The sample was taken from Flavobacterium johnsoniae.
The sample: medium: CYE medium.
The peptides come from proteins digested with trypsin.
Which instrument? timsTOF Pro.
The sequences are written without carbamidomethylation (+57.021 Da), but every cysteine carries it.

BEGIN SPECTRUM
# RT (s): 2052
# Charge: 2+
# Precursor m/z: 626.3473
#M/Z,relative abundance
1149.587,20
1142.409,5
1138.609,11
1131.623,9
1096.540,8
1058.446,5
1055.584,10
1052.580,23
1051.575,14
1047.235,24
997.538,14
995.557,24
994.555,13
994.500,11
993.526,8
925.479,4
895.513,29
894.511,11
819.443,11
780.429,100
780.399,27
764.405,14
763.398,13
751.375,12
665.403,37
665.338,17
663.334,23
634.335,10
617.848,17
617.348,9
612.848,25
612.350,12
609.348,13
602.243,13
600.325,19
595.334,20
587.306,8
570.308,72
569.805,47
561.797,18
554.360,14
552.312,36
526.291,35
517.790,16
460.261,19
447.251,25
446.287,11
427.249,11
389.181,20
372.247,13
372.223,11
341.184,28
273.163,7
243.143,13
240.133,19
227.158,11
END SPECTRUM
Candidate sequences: {"LSGTLDLYNKK": "99%"}
Monoisotopic mass: 1250.6871 Da | Backbone bonds with an ion: 7 of 10 | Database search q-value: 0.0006 | Source protein: SusC/RagA family TonB-linked outer membrane protein (BKM63_11210, A0A1J7BU03) | Protein positions: 883-893 | Organism: Flavobacterium johnsoniae | Neutral mass: 1250.680 Da | Stretches of unproven order: Y8-K11
Marked peaks:
552.312 → y4
665.403 → y5
780.429 → y6
447.251 → y7++
994.555 → y8
1051.575 → y9
526.291 → y9++
1138.609 → y10
569.805 → y10++
587.306 → b6
372.223 → y3-NH3
763.398 → y6-NH3
240.133 → b3-H2O
341.184 → b4-H2O
617.348 → parent-H2O++